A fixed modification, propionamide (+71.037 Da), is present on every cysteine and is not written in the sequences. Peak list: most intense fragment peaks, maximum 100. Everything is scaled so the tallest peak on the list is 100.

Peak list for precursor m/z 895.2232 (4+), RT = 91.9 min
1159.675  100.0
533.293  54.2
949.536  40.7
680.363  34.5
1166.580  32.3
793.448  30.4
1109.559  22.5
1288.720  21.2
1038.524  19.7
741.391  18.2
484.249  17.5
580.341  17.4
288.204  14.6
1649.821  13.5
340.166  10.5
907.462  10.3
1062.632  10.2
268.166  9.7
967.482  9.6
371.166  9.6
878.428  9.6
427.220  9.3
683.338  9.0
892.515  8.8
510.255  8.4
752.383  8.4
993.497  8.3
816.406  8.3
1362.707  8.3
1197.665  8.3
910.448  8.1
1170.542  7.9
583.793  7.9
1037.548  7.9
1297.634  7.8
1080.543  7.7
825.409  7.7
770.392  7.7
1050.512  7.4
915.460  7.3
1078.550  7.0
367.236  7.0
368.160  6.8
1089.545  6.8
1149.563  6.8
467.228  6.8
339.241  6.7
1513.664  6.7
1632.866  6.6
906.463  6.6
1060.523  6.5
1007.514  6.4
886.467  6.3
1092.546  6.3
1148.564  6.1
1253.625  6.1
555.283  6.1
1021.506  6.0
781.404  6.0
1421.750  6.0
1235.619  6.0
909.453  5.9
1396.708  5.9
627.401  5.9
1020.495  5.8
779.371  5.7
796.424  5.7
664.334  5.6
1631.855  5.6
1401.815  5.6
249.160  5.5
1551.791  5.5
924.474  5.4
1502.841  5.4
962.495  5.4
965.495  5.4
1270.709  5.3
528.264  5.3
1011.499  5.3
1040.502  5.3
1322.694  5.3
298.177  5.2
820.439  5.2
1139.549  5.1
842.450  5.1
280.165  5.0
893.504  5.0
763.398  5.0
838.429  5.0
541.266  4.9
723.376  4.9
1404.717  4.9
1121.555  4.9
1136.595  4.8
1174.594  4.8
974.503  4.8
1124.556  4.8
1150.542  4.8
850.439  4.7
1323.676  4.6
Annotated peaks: y5+ 533.293; y6+ 680.363; y7+ 793.448; y8+ 892.515; y9+ 949.536; y10+ 1062.632; y11+ 1159.675; y11++ 580.341; y12+ 1288.720; y13+ 1401.815; y14+ 1502.841; b3+ 371.166; b4+ 484.249; b6+ 741.391; b8+ 967.482; b9+ 1038.524; b10+ 1109.559; b10++ 555.283; b11+ 1166.580; b11++ 583.793; b13+ 1362.707; b16+ 1649.821; b16++ 825.409; b18++ 924.474; y12-H2O+ 1270.709; b4-NH3+ 467.228; b6-H2O+ 723.376; b7-H2O+ 820.439; b9-NH3+ 1021.506; b10-NH3+ 1092.546; b11-H2O+ 1148.564; b11-NH3+ 1149.563; b15-NH3++ 752.383; b16-H2O++ 816.406; b18-H2O++ 915.460; b19-NH3++ 965.495; int PLG 268.166; int PTV-H2O 280.165; int PTV 298.177; int PLGV 367.236; int EPTV 427.220; int PTVET 528.264
Sequence: NQQLKEPEAAGPVGTEPTVETLEPLGVLFPSTTK
Estimated confidence: confident
Mods: none
Monoisotopic mass: 3576.8563 Da
Mass error: +2.1 ppm
Matched intensity: 62%
From protein: DNA-directed RNA polymerase I subunit RPA34 (POLR1G, O15446)
Position in protein: 218-251
Organism: Homo sapiens
Residues the ladder does not order: N1-Q3, K5-E6, P7-E8, P12-V13, G14-E16, P17-T18, V19-E20, P30-K34

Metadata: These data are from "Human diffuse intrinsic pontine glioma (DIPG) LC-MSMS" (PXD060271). Sample from Homo sapiens. For digestion, trypsin was used. Fragmentation: HCD; instrument: Q Exactive HF.